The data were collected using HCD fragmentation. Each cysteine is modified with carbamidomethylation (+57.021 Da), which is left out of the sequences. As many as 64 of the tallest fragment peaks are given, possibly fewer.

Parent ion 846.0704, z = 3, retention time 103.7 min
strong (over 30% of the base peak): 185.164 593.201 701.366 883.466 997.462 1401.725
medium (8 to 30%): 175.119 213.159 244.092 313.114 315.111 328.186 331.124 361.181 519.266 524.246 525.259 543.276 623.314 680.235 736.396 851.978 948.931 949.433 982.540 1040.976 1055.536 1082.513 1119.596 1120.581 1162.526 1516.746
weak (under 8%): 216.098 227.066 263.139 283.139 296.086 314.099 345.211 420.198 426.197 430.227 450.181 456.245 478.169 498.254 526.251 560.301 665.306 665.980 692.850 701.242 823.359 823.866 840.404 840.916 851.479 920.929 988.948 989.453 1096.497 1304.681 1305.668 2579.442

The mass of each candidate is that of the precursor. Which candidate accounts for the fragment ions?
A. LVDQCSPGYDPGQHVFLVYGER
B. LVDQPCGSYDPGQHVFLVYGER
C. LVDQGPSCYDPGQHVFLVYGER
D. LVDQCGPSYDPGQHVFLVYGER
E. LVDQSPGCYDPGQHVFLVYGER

The answer is E, LVDQSPGCYDPGQHVFLVYGER. Per candidate, the matched b and y ions number 19 for A, 19 for B, 19 for C, 19 for D and 22 for E.

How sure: 99%
Assigned peaks: y12^2 701.366, y12 1401.725, internal PGCYD 593.201, y17^2 997.462, a2 185.164, y7 883.466, b2 213.159, internal DQ 244.092, y4 524.246, b5 543.276, y18^2 1040.976, internal DQS 331.124, y9 1119.596, y5 623.314, y8 982.540, y16^2+i 949.433, y20^2 1162.526, b3 328.186, y3 361.181, internal PGQHV 519.266, internal PGC 315.111, y6 736.396, y1 175.119, y16^2 948.931, internal DQS-18 313.114, y13 1516.746, y17-17^2+i 989.453, y19-17^2 1096.497, internal PGQH 420.198, internal PGQ 283.139, internal QS 216.098, internal VY 263.139, y9^2 560.301, y12-17^2 692.850, y14^2 840.404, y11 1304.681, y17-17^2 988.948, b5-17 526.251, b4 456.245